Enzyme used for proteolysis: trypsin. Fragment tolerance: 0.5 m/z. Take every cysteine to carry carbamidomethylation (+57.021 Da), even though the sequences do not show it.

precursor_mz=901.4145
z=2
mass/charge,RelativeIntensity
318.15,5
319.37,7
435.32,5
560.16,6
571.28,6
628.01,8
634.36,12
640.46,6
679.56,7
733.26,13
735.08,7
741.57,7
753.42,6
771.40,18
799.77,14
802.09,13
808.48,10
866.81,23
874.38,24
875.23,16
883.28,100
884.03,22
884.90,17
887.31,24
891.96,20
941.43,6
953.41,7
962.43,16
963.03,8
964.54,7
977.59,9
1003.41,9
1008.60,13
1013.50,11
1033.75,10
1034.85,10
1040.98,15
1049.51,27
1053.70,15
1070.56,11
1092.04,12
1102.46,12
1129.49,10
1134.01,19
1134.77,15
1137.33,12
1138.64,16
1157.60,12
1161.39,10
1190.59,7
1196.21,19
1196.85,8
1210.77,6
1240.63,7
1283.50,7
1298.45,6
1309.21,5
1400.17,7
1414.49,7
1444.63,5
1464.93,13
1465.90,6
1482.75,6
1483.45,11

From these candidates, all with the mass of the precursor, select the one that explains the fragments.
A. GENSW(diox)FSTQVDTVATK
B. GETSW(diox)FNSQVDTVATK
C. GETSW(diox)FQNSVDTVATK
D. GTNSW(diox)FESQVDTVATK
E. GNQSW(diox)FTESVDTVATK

It is A, GENSW(diox)FSTQVDTVATK. Ion types: b and y; matched: 12 for A, 7 for B, 6 for C, 6 for D and 5 for E.

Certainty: highly likely
Assignments: 634.36 y6, 733.26 y7 +V, 962.43 y9 +TQ, 1049.51 y10 +S, 1414.49 y12 +W(diox)F, 808.48 y14++ +NS, 753.42 b6, 941.43 b8 +ST, 1283.50 b11 +QVD, 1483.45 b13 +TV, 735.08 b6-H2O